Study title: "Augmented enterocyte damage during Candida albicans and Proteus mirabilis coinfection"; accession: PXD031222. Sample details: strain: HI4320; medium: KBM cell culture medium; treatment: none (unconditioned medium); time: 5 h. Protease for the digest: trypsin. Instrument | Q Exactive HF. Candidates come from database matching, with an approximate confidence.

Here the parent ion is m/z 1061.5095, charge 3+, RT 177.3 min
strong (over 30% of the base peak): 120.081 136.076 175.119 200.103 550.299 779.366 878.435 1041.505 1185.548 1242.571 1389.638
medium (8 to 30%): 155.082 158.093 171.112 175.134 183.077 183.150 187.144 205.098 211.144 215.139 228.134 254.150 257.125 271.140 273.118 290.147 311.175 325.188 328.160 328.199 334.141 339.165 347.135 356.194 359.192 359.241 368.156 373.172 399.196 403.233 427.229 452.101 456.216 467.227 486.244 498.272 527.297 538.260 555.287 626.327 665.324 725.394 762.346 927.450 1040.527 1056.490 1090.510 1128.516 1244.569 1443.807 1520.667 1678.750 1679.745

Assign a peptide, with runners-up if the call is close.
1) AQAQGVAVSDIYSTLGTMFGGSYVNDFIDR (confidence 99%)

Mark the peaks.
imm F	120.081
imm Y	136.076
y1-NH3	158.093
internal VA	171.112
y1	175.119
b2-NH3	183.077
internal TL-CO	187.144
b2	200.103
internal FG	205.098
internal TL	215.139
internal GVA	228.134
internal AQG	257.125
b3	271.140
y2-NH3	273.118
y2	290.147
internal QAQ	328.160
internal AQGV	356.194
internal STLG	359.192
internal AVSD	373.172
b4	399.196
y3	403.233
b5	456.216
a6	527.297
b6-NH3	538.260
y4	550.299
b6	555.287
b7	626.327
y5	665.324
b8	725.394
y6-NH3	762.346
y6	779.366
y7	878.435
b10	927.450
b11	1040.527
y8	1041.505
y9	1128.516
y10	1185.548
y11	1242.571
y12	1389.638
y13	1520.667
y15	1678.750
y15 iso1	1679.745

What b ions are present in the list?
b2, b3, b4, b5, b6, b7, b8, b10 and b11.